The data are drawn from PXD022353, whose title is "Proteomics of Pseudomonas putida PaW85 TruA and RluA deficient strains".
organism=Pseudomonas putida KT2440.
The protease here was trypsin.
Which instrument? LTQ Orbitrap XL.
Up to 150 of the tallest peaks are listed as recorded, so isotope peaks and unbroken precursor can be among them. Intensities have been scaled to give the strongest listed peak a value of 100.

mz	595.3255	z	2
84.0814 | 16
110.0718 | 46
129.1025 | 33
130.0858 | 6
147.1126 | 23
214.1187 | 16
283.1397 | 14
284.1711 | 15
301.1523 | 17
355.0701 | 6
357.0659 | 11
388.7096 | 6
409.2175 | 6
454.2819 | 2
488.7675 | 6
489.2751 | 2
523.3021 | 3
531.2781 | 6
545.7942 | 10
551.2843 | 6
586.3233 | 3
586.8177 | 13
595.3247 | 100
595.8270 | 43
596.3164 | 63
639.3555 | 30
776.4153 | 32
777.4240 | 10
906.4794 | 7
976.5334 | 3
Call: VNSLHGQGLHK
Est. probability: 99%
Other contenders: n/a
Formula: C51H84N18O15 | Precursor mass error: +0.1 ppm | Explained intensity: 83% | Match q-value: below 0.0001 | Organism: Pseudomonas putida | Observed mass: 1188.636 Da | Stretches of unproven order: G6-Q7, G8-L9
Marked peaks: imm K-NH3 at 84.0814; imm H at 110.0718; y1-H2O at 129.1025; y1-NH3 at 130.0858; y1 at 147.1126; b2 at 214.1187; b3-H2O at 283.1397; y2 at 284.1711; b3 at 301.1523; y7²⁺ at 388.7096; y4 at 454.2819; y9²⁺ at 488.7675; a5 at 523.3021; y10²⁺ at 545.7942; b5 at 551.2843; precursor-H2O²⁺ at 586.3233; precursor-NH3²⁺ at 586.8177; precursor²⁺ at 595.3247; precursor²⁺ M+1 at 595.8270; y6 at 639.3555; y7 at 776.4153; y7 M+1 at 777.4240; b9 at 906.4794; y9 at 976.5334